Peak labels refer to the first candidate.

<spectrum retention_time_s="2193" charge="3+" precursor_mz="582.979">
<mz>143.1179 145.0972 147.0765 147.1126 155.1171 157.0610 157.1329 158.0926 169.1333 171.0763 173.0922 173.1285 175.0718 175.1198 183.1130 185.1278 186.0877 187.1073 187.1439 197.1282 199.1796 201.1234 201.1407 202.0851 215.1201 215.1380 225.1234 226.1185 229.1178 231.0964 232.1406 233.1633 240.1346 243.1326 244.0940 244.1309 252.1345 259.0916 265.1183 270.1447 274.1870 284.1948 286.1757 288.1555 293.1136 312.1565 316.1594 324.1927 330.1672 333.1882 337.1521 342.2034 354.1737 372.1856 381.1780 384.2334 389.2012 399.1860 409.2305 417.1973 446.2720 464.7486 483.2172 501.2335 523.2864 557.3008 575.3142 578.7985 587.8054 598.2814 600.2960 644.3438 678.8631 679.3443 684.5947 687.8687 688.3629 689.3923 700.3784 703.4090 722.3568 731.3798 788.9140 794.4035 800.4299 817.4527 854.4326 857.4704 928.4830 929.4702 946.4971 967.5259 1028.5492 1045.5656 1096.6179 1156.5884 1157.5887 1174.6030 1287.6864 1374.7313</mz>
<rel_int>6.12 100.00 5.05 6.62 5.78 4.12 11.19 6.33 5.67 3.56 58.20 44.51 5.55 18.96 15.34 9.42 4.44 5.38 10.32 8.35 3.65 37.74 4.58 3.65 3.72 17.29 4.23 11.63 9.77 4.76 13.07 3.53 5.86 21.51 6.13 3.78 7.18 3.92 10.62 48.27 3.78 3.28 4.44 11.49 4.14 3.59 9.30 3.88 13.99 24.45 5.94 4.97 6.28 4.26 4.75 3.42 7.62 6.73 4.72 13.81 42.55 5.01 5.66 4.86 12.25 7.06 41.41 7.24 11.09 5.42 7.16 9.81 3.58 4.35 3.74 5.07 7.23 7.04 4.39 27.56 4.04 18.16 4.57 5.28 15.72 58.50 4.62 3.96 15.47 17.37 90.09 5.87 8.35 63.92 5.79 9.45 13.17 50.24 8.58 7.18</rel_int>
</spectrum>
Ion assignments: y1 +R 175.1198, y2 +G 232.1406, y3 +T 333.1882, y4 +I 446.2720, y5 +E 575.3142, y6 +K 703.4090, y7 +N 817.4527, y7^2 409.2305, y8 +E 946.4971, y9 +V 1045.5656, y9^2 523.2864, y10 +E 1174.6030, y10^2 587.8054, y11 +L 1287.6864, y11^2 644.3438, y12 +S 1374.7313, y12^2 687.8687, y13^2 +S 731.3798, b2 +TA 173.0922, b3 +L 286.1757, y1-17 158.0926, y3-17 316.1594, y5-18 557.3008, y7-17 800.4299, y8-18 928.4830, y8-17 929.4702, y8-18^2 464.7486, y9-17 1028.5492, y10-18 1156.5884, y10-17 1157.5887, y10-18^2 578.7985, y12-18^2 678.8631, y12-17^2 679.3443, a2 145.0972, internal SS-28 147.0765, internal SS-18 157.0610, internal AL-28 157.1329, internal LS-28 173.1285, internal SS 175.0718, internal LS-18 183.1130, internal AL 185.1278, internal IT-28 187.1439, internal IT-18 197.1282, internal LS 201.1234, internal IT 215.1380, internal LE-18 225.1234, internal EV 229.1178, internal LE 243.1326, internal EN 244.0940, internal LSS-18 270.1447, internal LSS 288.1555, internal SLE-18 312.1565, internal LEV-18 324.1927, internal SLE 330.1672, internal LEV 342.2034, internal ENK 372.1856, internal SSLE 417.1973, internal ENKE 501.2335
Best candidate: TALSSLEVENKEITGR
Posterior probability: 99%
Other possibilities: none
Modified residues: none | Share of listed intensity explained: 83% | Bonds covered: 14 of 15 | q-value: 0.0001 | Species: Madurella mycetomatis | Residues the ladder does not order: T1-A2

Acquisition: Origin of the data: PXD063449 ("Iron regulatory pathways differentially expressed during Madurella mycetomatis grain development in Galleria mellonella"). Sample species: Madurella mycetomatis. Conditions of this sample: strain: MM55; material: mycelia; treatment: iron limitation; time: 7 days; medium: iron-deplete yeast nitrogen base with glucose and glutamine, pH 6.5; extract: SDS lysate, FASP tryptic digest. Peptides were generated by digestion with trypsin. Run on Q Exactive, fragmented with HCD.